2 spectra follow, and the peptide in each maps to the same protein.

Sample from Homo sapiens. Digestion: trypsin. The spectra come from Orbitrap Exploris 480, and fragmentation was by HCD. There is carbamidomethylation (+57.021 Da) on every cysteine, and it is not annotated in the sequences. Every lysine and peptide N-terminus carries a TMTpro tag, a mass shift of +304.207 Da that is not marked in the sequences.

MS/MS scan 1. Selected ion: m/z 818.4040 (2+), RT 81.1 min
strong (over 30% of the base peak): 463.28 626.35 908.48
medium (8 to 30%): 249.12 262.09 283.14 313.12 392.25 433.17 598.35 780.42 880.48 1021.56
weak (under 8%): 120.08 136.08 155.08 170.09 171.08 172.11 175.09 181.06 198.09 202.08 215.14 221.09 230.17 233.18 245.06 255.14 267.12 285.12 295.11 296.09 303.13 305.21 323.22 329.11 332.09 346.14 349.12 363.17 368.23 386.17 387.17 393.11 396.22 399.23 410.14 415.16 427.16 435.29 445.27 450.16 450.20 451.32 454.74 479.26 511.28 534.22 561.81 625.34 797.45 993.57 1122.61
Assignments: 120.08 = imm(F) | 136.08 = imm(Y) | 155.08 = int. PG | 202.08 = int. SN | 215.14 = int. IT | 249.12 = y2-CH4SO | 262.09 = int. NM(+15.99) | 283.14 = int. PGQ | 285.12 = int. TSN-H2O | 295.11 = y2-H2O | 303.13 = int. TSN | 305.21 = whole tag | 313.12 = y2 | 349.12 = int. SNM(+15.99) | 363.17 = y3-CH4SO | 392.25 = b1 | 396.22 = int. PGQI | 410.14 = y3-NH3 | 427.16 = y3 | 435.29 = a2 | 445.27 = b2-H2O | 450.16 = int. TSNM(+15.99) | 450.20 = y4-CH4SO | 463.28 = b2 | 598.35 = a3 | 626.35 = b3 | 780.42 = b5 | 880.48 = a6 | 908.48 = b6 | 993.57 = a7 | 1021.56 = b7 | 1122.61 = b8
ID: SAYPGQITSNM(+15.99)F
How sure: very high
Could also be: nothing close

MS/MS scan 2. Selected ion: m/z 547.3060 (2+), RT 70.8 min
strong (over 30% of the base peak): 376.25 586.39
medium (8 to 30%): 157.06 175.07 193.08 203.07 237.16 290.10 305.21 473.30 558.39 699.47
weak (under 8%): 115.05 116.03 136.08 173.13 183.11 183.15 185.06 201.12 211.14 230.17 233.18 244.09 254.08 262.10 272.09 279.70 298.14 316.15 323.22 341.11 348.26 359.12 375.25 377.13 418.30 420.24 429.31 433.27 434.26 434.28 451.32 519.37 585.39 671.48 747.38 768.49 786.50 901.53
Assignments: 173.13 = int. LS-CO | 175.07 = y2-H2O | 183.11 = int. LS-H2O | 183.15 = int. PI-CO | 185.06 = int. SD-H2O | 193.08 = y2 | 201.12 = int. LS | 203.07 = int. SD | 211.14 = int. PI | 290.10 = y3-H2O | 298.14 = int. LSD-H2O | 305.21 = whole tag | 316.15 = int. LSD | 348.26 = a1 | 376.25 = b1 | 377.13 = y4-H2O | 473.30 = b2 | 558.39 = a3 | 586.39 = b3 | 671.48 = a4 | 699.47 = b4 | 768.49 = b5-H2O | 786.50 = b5 | 901.53 = b6
ID: APILSDSS
How sure: very high
Could also be: nothing close

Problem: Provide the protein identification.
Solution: Serine protease 1 (PRSS1, P00760, Bos taurus).

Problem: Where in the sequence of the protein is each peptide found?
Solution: APILSDSS (163-170), SAYPGQITSNMF (173-184).

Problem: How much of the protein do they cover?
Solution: Coverage = 20/246 residues = 8%.